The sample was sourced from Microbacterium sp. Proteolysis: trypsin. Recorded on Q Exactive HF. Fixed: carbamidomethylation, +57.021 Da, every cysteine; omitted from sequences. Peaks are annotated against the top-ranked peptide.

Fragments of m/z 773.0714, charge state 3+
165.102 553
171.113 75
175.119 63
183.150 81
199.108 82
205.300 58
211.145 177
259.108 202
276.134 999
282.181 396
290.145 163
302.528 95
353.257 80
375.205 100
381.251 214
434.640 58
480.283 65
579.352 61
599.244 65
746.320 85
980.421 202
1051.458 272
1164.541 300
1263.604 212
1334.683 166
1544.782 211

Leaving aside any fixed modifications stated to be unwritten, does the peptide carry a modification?
No reportable modification.

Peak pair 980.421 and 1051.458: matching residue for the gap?
The step is 71.037; alanine (A) has residue mass 71.037 and matches it.

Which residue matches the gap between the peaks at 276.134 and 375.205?
Peak-to-peak difference 99.071; matches valine (V), residue mass 99.068.

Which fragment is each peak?
276.134 [b2+], 282.181 [internal-PLA], 1164.541 [y10+], 1051.458 [y9+], 381.251 [internal-PLAV], 1263.604 [y11+], 1544.782 [y14+], 980.421 [y8+], 259.108 [b2-NH3+], 211.145 [internal-LP], 290.145 [y2+], 375.205 [b3+], 746.320 [y6+], 199.108 [internal-PT], 183.150 [internal-LP-CO], 171.113 [internal-AV], 480.283 [internal-PTPLA], 175.119 [y1+], 579.352 [internal-PTPLAV]

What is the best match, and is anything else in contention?
FQVSLPTPLAVIASFFHGDDR (confidence 0.99)

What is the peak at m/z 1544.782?
Peak at m/z 1544.782, assigned y14+: the last 14 residues (PLAVIASFFHGDDR), charge 1+.

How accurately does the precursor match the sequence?
Theoretical m/z = 773.0707, thus error = +0.9 ppm.